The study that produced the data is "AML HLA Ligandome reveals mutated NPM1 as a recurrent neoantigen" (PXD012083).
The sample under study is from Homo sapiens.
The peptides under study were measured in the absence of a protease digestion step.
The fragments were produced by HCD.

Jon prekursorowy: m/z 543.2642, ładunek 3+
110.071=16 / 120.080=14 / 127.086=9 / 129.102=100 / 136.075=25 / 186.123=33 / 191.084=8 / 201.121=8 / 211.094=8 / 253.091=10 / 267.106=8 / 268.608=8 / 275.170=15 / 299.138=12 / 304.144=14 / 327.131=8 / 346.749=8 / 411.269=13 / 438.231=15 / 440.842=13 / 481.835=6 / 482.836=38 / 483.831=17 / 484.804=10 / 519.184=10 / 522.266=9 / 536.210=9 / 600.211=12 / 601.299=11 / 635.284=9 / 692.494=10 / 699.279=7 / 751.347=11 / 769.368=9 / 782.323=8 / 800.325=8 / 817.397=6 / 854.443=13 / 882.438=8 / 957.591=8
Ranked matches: {"M(+15.99)AEHDVTVKYYGKA": "good, 90%"}
PTMs: oxidation on M1
Theoretical neutral mass: 1626.7712 Da
Matched intensity: 25%
Neutral mass: 1626.771 Da
Identified fragments: 136.075 = immonium Y | 110.071 = immonium H | 438.231 = y4 | 275.170 = y3 | 600.211 = b5 | 601.299 = y5 | 536.210 = b5-CH4SO | 191.084 = a2 | 800.325 = b7 | 782.323 = b7-H2O | 201.121 = y2-NH3 | 699.279 = b6